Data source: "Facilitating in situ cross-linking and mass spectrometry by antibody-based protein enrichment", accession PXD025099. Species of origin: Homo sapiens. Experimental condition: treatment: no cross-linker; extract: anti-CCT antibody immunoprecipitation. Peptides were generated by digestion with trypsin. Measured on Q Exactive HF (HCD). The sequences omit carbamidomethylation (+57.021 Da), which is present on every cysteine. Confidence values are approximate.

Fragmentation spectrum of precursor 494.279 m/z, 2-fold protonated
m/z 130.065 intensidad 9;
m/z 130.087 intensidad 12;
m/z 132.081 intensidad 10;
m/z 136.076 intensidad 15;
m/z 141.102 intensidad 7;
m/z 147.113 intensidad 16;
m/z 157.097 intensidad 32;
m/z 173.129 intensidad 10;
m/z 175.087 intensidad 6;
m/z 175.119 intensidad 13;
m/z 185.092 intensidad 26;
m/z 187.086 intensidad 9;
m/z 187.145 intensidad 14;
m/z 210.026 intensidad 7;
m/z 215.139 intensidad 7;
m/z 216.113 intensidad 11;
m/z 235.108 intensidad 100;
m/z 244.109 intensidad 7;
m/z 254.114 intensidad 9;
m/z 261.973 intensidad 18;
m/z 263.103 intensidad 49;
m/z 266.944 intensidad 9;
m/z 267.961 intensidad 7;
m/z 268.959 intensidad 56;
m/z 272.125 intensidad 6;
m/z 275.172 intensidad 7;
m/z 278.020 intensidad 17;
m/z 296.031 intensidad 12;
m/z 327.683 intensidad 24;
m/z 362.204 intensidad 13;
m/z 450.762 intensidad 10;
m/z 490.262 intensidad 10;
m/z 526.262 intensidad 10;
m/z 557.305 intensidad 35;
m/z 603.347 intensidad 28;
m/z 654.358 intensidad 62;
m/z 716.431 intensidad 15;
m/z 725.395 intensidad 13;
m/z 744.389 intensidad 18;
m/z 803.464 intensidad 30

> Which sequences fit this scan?
SPSLLQSGAK
Confidence: 99%

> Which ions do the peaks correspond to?
130.087 is y1-NH3 | 147.113 is y1 | 157.097 is a2 | 185.092 is b2 | 254.114 is b3-H2O | 272.125 is b3 | 275.172 is y3 | 362.204 is y4 | 450.762 is y9 2+ | 490.262 is y5 | 603.347 is y6 | 716.431 is y7 | 803.464 is y8

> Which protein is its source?
Myb-binding protein 1A (MYBBP1A, Q9BQG0), residues 1308 to 1317.

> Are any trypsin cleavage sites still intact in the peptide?
No.